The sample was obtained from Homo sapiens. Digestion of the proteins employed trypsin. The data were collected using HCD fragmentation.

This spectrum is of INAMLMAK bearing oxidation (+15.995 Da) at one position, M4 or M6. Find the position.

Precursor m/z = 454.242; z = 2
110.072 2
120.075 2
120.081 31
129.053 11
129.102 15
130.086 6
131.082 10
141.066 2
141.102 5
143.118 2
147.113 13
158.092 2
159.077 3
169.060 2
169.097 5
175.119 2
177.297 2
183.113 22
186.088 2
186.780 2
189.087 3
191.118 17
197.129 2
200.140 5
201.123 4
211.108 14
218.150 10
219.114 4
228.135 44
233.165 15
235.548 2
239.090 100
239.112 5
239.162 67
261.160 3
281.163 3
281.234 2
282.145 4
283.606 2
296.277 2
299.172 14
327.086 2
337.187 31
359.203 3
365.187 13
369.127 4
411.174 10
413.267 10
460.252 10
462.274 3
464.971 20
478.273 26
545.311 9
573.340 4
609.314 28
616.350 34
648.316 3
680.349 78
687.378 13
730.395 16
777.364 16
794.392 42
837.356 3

The fragment evidence, y3 at 365.187 and y4 at 478.273, agrees with M6 but not with M4. The site is M6, and the peptide is written INAMLM(+15.99)AK.

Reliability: near certain, 98%
Assigned peaks:
147.113  y1 +K
218.150  y2 +A
365.187  y3 +M(+15.99)
478.273  y4 +L
609.314  y5 +M
680.349  y6 +A
794.392  y7 +N
228.135  b2 +IN
299.172  b3 +A
129.102  y1-H2O
130.086  y1-NH3
201.123  y2-NH3
545.311  y5-CH4SO
616.350  y6-CH4SO
730.395  y7-CH4SO
777.364  y7-NH3
211.108  b2-NH3
281.163  b3-H2O
282.145  b3-NH3
200.140  a2